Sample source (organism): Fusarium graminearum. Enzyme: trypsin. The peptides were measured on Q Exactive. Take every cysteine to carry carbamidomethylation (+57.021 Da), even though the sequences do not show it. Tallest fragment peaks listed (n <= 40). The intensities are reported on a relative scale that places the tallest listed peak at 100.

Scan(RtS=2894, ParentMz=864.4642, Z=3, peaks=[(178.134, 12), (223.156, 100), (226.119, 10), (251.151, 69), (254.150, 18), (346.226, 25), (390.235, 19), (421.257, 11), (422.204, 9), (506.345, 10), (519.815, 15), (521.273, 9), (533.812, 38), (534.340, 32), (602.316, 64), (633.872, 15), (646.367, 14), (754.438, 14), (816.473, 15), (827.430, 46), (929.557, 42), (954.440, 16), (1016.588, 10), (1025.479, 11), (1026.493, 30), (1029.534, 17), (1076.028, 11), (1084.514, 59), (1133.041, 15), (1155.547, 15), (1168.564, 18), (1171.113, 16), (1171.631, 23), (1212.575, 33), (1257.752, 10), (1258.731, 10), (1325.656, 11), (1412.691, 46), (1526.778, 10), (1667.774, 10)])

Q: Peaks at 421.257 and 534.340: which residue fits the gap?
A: They sit 113.083 apart, and that matches leucine or isoleucine (L/I) (residue mass 113.084).

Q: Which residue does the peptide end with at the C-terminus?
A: Lysine, written K.

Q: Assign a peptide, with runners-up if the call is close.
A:
#1 HILGLPIGQHISIGAPCPQPDGSVK (high)

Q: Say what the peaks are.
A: a_2 223.16; int. PQ 226.12; b_2 251.15; b_3-H2O 346.23; y_4 390.24; b_4 421.26; a_5 506.35; b_10 2+ 533.81; b_5 534.34; y_6 602.32; b_12 2+ 633.87; int. PIGQHI 646.37; b_15 2+ 754.44; y_8 827.43; b_9 929.56; y_20 2+ 1029.53; y_10 1084.51; y_11 1155.55; y_23 2+ 1171.11; y_12 1212.58; y_13 1325.66; y_14 1412.69

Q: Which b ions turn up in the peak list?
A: b2, b4, b5, b9, b10, b12 and b15.

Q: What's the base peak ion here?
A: m/z 223.156 represents a_2, namely the first 2 residues (HI), charge 1+, minus CO.